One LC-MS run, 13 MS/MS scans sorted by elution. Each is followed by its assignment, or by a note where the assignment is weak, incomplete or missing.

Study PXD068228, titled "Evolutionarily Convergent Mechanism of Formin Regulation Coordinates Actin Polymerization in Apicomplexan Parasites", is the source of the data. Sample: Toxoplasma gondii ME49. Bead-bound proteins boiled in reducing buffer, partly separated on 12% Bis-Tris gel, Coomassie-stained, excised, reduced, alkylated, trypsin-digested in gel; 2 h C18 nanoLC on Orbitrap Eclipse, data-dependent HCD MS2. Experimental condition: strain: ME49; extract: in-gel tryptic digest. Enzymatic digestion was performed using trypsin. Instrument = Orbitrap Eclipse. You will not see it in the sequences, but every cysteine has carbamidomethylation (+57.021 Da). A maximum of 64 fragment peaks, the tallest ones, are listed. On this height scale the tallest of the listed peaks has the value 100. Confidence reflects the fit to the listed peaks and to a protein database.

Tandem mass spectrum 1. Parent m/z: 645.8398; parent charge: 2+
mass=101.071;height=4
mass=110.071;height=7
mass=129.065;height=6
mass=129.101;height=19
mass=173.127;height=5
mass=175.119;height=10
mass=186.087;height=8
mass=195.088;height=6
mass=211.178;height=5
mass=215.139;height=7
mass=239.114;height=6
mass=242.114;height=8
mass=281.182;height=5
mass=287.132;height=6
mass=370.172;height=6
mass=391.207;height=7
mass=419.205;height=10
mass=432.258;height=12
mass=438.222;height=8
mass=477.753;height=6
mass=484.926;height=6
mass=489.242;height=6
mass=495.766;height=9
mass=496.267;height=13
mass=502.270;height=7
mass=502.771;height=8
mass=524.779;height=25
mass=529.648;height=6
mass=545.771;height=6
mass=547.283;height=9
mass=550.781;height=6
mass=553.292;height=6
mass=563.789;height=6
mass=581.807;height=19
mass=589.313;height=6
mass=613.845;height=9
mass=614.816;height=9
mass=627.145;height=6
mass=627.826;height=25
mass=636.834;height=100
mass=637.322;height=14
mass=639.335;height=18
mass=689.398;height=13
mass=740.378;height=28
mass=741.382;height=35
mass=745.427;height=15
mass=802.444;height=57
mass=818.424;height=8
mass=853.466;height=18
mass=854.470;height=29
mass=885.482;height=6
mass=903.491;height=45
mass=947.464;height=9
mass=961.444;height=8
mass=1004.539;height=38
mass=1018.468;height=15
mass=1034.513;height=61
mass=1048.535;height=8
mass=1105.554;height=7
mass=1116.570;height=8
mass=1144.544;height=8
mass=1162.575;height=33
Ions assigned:
parent-H2O++: 636.834
y7: 802.444
y8: 903.491
y9: 1004.539
y1-H2O: 129.101
y11++: 581.807
y6: 745.427
parent-NH3++: 637.322
y3: 432.258
y4: 547.283
y9++: 502.771
a12: 1116.570
b12: 1144.544
b3: 186.087
b2: 129.065
b4: 287.132
y8-H2O: 885.482
b5-H2O: 370.172
y10++: 553.292
a2: 101.071
Candidate sequences:
  GAGTTTGVVDREK (98%)

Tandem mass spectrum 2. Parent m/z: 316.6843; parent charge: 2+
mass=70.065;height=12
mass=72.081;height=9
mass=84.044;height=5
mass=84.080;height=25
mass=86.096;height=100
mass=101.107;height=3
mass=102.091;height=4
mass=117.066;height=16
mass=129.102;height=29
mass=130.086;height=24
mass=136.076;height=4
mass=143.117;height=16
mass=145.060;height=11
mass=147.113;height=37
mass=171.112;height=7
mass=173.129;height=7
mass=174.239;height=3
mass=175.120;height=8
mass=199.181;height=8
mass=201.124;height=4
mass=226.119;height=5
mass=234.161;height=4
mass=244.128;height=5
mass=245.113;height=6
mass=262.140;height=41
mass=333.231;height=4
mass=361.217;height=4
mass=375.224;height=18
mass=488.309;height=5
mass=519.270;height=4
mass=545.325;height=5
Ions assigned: nothing assigned
Candidate sequences: not identified

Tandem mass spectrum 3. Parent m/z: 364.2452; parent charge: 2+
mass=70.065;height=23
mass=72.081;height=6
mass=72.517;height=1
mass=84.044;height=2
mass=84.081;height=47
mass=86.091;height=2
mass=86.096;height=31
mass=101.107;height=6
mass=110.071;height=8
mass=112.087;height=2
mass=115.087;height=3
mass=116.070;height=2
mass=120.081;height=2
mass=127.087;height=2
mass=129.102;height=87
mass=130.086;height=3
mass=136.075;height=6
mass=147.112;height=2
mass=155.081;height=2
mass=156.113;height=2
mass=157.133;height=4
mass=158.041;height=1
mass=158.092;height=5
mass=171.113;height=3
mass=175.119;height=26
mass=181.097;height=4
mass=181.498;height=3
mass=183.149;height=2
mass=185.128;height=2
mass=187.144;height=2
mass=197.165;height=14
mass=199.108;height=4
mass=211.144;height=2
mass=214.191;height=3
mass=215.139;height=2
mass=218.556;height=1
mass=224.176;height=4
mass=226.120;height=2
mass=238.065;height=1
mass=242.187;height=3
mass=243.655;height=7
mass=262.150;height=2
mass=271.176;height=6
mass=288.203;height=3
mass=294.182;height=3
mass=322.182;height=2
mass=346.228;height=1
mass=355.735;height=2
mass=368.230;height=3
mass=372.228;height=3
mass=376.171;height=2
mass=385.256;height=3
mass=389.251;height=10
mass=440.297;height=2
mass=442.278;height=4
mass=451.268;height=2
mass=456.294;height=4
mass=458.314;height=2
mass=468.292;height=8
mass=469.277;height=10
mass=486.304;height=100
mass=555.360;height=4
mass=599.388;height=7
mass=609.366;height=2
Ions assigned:
imm. L/I: 86.096
y1: 175.119
imm. V: 72.081
y2-NH3: 271.176
y1-NH3: 158.092
b2: 171.113
y2: 288.203
a3: 242.187
imm. R-NH3: 112.087
y4: 458.314
y4-H2O: 440.297
parent-NH3++: 355.735
Candidate sequences:
  LGVGLLR (35%)
  something unlisted (65%)

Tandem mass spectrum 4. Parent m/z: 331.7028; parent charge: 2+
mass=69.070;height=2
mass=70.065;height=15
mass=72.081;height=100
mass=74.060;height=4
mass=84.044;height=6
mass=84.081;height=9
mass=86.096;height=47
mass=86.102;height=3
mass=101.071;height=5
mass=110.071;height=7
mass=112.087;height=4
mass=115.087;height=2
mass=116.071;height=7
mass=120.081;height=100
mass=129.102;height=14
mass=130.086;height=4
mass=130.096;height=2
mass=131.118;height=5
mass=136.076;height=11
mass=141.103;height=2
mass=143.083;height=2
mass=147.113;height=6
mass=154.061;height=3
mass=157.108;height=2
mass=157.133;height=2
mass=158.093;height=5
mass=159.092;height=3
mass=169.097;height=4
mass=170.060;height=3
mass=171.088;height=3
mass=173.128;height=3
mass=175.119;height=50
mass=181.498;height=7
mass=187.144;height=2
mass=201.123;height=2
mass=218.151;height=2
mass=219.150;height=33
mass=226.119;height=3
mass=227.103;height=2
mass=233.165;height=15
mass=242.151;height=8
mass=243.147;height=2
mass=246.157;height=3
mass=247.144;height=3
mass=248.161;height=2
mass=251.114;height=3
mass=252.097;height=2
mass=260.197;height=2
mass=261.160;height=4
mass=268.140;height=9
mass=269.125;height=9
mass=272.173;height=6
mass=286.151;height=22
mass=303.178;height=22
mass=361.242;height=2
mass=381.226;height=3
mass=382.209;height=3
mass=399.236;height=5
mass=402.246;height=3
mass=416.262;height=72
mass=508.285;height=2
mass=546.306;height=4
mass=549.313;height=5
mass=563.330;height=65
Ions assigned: nothing assigned
Candidate sequences: unknown

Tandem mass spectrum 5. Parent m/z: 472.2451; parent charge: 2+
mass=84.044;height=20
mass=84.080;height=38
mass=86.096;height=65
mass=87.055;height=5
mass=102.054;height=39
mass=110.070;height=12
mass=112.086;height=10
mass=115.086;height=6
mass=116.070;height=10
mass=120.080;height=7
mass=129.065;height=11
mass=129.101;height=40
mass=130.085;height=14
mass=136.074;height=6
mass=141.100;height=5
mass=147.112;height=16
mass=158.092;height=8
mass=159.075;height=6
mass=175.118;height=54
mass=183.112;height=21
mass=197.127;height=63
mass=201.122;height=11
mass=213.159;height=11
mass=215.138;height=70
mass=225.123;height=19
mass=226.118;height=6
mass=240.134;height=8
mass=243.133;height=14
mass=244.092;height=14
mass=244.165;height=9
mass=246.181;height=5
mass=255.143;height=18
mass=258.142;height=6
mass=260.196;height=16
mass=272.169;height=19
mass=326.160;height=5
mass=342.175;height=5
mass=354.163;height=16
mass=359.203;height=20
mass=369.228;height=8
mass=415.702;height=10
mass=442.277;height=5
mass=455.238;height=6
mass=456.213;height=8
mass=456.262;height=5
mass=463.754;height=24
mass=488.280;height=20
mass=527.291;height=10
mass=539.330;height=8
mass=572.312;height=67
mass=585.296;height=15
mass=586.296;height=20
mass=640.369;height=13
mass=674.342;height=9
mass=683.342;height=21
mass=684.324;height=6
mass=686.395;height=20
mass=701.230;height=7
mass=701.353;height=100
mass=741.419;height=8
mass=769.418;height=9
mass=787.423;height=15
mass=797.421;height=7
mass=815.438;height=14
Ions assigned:
y6: 701.353
a2: 215.138
y5: 572.312
imm. L/I: 86.096
y1: 175.118
a1: 102.054
y6-H2O: 683.342
y3: 359.203
imm. E-H2O: 84.044
b2-H2O: 225.123
y2: 272.169
y2-NH3: 255.143
b3-H2O: 354.163
b2: 243.133
imm. R-NH3: 112.086
y4-NH3: 456.213
y1-NH3: 158.092
y6-NH3: 684.324
y4-H2O: 455.238
y3-NH3: 342.175
imm. N: 87.055
Candidate sequences:
  EIEVNSPR (85%)
  something unlisted (15%)
Probably mixed in: RLADALER/2 at m/z 472.27, with y4 488.280, b5 527.291, y6 674.342, b7 769.418, y7 787.423

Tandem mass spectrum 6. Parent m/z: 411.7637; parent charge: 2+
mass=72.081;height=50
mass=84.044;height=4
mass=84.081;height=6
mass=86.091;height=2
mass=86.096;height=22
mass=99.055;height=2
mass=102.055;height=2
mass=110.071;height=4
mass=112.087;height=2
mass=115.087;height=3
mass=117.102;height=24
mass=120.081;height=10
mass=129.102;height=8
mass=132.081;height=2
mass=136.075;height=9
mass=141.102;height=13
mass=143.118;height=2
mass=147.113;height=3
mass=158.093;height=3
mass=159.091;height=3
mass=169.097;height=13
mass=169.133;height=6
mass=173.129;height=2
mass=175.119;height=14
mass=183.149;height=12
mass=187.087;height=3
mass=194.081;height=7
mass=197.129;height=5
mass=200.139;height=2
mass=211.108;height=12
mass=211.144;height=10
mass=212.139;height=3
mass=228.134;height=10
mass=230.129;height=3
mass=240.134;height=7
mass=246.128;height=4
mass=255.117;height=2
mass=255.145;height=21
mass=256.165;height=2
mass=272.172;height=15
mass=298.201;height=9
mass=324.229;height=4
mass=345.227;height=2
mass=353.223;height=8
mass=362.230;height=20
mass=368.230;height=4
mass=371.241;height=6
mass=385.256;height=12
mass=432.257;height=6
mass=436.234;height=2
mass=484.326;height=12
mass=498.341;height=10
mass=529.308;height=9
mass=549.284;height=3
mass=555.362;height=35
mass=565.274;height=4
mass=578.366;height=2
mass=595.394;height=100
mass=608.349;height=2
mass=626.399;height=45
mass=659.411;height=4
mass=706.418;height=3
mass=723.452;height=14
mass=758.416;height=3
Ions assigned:
y5: 595.394
imm. V: 72.081
imm. L/I: 86.096
y2-NH3: 255.145
y6++: 362.230
y2: 272.172
y6: 723.452
y1: 175.119
y3: 385.256
b2-NH3: 211.108
int PI-CO: 183.149
b2: 228.134
y4: 498.341
int PI: 211.144
y5++: 298.201
y3-NH3: 368.230
int PIL: 324.229
imm. Q-NH3: 84.044
y1-NH3: 158.093
y5-NH3: 578.366
a2: 200.139
imm. R-NH3: 112.087
Candidate sequences:
  VQPILPR (80%)
  VPAALVPR (10%)

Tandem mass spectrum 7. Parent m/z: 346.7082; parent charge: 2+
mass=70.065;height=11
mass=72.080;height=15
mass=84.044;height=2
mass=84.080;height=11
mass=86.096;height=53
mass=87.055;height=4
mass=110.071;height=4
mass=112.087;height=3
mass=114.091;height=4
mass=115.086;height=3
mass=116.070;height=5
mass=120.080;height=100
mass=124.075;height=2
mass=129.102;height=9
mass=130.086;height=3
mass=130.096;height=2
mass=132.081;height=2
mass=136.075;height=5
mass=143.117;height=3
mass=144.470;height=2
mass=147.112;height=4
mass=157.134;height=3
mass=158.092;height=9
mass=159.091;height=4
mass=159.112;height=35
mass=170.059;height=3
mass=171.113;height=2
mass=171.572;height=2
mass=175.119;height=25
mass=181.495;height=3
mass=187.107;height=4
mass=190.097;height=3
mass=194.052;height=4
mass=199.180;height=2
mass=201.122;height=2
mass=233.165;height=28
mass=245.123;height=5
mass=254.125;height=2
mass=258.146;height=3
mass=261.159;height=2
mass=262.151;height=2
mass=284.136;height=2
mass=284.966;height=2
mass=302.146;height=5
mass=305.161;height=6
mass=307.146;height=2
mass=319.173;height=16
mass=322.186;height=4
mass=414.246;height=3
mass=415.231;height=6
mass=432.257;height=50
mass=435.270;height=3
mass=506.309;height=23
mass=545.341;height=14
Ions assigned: nothing assigned
Candidate sequences: unassigned

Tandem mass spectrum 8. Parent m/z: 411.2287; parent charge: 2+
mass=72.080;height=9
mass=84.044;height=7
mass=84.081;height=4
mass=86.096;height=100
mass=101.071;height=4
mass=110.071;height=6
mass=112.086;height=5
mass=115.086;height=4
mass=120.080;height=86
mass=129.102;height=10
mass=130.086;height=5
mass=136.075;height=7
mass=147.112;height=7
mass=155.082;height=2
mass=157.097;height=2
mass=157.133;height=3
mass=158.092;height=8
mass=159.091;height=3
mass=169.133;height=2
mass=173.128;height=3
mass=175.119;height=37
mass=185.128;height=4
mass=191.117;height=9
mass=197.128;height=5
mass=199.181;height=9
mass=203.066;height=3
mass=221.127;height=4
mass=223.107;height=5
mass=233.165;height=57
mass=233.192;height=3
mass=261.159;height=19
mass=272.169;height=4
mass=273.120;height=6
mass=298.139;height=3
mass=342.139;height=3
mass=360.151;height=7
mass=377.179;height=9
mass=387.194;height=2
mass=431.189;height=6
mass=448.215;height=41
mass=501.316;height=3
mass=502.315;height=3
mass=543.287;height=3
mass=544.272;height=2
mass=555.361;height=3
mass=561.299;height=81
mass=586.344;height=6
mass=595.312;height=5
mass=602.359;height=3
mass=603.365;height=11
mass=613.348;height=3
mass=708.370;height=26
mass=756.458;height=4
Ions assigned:
imm. L/I: 86.096
imm. F: 120.080
y5: 561.299
a2: 233.165
y4: 448.215
y1: 175.119
y6: 708.370
b2: 261.159
y3: 377.179
y1-NH3: 158.092
y3-NH3: 360.151
y2-NH3: 273.120
y4-NH3: 431.189
imm. R-NH3: 112.086
int LA: 185.128
int LA-CO: 157.133
int SD: 203.066
y5-H2O: 543.287
y5-NH3: 544.272
Candidate sequences:
  LFLASDR (95%)

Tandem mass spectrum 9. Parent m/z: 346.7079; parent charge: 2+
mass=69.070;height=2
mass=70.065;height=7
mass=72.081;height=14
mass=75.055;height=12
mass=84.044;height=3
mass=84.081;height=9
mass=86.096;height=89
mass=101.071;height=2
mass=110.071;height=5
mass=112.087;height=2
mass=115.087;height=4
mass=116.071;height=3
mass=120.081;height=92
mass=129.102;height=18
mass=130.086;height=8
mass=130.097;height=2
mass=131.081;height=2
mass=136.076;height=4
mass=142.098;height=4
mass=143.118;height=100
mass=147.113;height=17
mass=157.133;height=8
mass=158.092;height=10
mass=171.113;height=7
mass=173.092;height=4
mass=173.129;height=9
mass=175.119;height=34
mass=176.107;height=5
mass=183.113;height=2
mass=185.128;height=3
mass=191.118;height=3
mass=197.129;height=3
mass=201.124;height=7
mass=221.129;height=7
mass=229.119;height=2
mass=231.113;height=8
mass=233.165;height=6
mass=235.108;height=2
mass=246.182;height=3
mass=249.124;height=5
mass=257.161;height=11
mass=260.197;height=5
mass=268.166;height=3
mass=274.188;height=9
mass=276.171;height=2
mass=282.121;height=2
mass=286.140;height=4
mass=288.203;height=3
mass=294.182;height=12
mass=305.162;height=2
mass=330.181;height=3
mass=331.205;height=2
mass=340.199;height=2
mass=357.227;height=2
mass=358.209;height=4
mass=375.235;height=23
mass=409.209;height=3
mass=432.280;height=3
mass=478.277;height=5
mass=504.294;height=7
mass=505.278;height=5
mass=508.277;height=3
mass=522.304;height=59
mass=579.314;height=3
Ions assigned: nothing assigned
Candidate sequences: not identified

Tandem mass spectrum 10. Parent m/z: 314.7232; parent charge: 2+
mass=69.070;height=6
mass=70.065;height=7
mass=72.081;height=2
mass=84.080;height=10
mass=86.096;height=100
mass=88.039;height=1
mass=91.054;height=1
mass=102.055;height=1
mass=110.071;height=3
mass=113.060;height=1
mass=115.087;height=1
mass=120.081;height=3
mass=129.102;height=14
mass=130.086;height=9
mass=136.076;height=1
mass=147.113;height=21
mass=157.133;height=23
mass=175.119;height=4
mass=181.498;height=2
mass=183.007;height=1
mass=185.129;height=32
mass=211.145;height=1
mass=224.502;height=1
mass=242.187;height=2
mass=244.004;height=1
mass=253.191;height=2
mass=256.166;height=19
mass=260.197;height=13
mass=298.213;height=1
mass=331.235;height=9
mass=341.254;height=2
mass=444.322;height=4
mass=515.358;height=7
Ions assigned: nothing assigned
Candidate sequences: unknown

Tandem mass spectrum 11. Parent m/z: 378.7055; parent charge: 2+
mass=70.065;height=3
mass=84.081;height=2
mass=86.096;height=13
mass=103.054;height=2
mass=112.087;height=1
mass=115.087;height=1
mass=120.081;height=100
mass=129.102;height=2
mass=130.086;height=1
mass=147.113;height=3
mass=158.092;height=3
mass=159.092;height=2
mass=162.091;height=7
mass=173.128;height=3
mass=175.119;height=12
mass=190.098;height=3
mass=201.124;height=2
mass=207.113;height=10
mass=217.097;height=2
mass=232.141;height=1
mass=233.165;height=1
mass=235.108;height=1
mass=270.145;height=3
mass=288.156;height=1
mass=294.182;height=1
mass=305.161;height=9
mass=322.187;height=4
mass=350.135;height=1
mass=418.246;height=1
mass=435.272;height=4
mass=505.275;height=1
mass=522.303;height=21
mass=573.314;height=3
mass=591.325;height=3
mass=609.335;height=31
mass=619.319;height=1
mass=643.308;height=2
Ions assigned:
imm. L/I: 86.096
y1: 175.119
y1-NH3: 158.092
imm. P: 70.065
y7: 643.308
y2: 232.141
imm. R-NH3: 112.087
Candidate sequences:
  LGDAAPGR (35%)
  something unlisted (65%)

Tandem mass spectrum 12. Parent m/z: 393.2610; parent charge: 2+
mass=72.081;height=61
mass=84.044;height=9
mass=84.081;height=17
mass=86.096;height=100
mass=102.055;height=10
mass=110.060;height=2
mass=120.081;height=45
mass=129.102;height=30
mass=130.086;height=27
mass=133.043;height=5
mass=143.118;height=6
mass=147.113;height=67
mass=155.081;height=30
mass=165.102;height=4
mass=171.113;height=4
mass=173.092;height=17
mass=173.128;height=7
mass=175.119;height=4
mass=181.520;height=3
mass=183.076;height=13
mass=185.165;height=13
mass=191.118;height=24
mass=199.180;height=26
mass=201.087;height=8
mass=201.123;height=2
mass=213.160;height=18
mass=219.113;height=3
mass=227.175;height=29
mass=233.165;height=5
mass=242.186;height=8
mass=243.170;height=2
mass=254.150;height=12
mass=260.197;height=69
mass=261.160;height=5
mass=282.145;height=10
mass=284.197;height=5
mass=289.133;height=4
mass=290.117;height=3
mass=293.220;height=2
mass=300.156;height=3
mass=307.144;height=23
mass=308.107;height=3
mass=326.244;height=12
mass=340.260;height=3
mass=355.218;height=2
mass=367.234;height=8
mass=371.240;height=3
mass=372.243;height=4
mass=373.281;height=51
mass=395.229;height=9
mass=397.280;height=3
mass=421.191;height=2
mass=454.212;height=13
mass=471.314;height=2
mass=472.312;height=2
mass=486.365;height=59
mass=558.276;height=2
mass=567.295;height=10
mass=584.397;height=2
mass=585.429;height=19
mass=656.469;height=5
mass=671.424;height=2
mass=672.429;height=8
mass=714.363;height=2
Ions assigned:
imm. L/I: 86.096
y2: 260.197
y1: 147.113
imm. V: 72.081
y4: 486.365
y3: 373.281
y1-H2O: 129.102
int LL: 227.175
y1-NH3: 130.086
int LL-CO: 199.180
y5: 585.429
int VL: 213.160
imm. K-NH3: 84.081
a2: 173.092
b2-H2O: 183.076
int VL-CO: 185.165
int VLL: 326.244
b3-H2O: 282.145
a1: 102.055
imm. E-H2O: 84.044
b4-H2O: 395.229
b2: 201.087
y2-H2O: 242.186
int AV-CO: 143.118
int AVL: 284.197
y6: 656.469
int AV: 171.113
int LLL: 340.260
b3: 300.156
int AVLL: 397.280
y5++: 293.220
y2-NH3: 243.170
Candidate sequences:
  EAVLLLK (30%)
  EGLLLLK (30%)
  EALVLLK (10%)
  something unlisted (30%)

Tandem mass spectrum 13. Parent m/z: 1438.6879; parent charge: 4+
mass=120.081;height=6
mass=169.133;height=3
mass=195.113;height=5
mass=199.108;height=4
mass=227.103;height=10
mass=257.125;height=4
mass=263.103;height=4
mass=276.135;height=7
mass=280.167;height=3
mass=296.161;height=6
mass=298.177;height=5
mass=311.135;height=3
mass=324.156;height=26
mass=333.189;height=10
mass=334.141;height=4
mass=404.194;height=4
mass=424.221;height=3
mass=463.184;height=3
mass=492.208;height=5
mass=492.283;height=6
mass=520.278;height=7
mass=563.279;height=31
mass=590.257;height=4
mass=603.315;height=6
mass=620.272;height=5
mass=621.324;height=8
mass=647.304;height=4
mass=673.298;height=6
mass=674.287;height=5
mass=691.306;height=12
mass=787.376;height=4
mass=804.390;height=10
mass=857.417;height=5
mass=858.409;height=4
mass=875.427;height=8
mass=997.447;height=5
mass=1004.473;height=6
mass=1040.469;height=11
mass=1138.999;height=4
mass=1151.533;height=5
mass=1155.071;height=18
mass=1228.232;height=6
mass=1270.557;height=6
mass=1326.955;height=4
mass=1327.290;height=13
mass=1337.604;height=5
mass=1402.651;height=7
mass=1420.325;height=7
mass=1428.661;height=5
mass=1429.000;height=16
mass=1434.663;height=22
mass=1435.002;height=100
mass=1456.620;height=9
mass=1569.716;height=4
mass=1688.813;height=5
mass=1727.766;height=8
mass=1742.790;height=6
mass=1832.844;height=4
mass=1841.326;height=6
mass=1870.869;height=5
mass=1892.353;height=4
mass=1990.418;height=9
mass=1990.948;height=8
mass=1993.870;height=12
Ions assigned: nothing assigned
Candidate sequences: unidentified